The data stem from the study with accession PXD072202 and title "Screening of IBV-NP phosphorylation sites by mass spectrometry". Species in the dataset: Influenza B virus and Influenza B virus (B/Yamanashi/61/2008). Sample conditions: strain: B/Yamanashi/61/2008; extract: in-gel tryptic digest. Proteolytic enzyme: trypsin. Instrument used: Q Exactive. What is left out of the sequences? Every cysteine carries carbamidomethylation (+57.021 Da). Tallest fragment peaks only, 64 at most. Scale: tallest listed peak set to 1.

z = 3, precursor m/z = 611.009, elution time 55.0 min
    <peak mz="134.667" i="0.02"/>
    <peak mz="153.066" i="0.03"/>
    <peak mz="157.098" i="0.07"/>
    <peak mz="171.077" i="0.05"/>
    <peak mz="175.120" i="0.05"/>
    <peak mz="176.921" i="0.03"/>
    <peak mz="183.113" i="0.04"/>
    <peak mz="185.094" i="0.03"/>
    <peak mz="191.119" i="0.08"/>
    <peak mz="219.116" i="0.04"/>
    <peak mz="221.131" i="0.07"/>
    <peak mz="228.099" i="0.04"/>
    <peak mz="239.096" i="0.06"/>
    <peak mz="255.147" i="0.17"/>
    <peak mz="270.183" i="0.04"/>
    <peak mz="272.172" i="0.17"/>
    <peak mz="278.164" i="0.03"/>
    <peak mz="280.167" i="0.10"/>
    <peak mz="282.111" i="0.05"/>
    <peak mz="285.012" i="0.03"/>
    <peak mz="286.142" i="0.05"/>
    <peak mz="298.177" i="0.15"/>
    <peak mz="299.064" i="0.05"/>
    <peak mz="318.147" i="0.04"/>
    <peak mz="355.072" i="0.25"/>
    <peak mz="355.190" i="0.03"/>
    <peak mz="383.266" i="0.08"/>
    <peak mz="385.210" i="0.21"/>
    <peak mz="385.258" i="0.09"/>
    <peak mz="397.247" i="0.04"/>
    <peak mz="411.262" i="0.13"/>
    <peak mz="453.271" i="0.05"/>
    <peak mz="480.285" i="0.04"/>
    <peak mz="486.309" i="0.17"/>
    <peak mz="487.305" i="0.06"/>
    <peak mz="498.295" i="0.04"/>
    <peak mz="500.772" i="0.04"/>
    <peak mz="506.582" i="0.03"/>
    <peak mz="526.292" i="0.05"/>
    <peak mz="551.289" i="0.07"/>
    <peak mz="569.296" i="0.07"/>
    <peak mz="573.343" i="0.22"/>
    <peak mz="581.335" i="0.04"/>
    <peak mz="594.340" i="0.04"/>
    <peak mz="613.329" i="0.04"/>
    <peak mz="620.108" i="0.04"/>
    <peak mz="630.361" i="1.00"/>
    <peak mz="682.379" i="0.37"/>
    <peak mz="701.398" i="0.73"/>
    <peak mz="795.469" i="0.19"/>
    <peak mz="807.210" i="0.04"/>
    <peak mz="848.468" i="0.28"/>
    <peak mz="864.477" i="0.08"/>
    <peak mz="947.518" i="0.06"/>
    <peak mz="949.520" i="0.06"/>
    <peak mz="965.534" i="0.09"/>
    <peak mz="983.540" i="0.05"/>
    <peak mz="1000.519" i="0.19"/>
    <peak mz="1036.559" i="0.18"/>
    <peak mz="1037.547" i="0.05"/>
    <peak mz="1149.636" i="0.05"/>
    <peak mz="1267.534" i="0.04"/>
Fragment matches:
y1 +R	175.120
y2 +P	272.172
y3 +I	385.258
y4 +T	486.309
y5 +S	573.343
y6 +G	630.361
y7 +A	701.398
y8 +F	848.468
y9 +T	949.520
y10 +S	1036.559
y11 +I	1149.636
b2 +VG	157.098
b3 +L	270.183
b4 +D	385.210
b6 +PS	569.296
b7 +L	682.379
b8 +I	795.469
b10 +ST	983.540
y2-NH3	255.147
y5-H2O^2	278.164
y6-NH3	613.329
b6-H2O	551.289
b9-H2O	864.477
b10-H2O	965.534
PS internal	185.094
FA-CO internal	191.119
FA internal	219.116
PSL-H2O internal	280.167
GLD internal	286.142
PSL internal	298.177
PSLI internal	411.262
PSLIS internal	498.295
First choice: VGLDPSLISTFAGSTIPR
Posterior probability: 50%
Competing matches: VGLDPSLISTFAGSTLPR - 50%
Observed mass: 1830.005 Da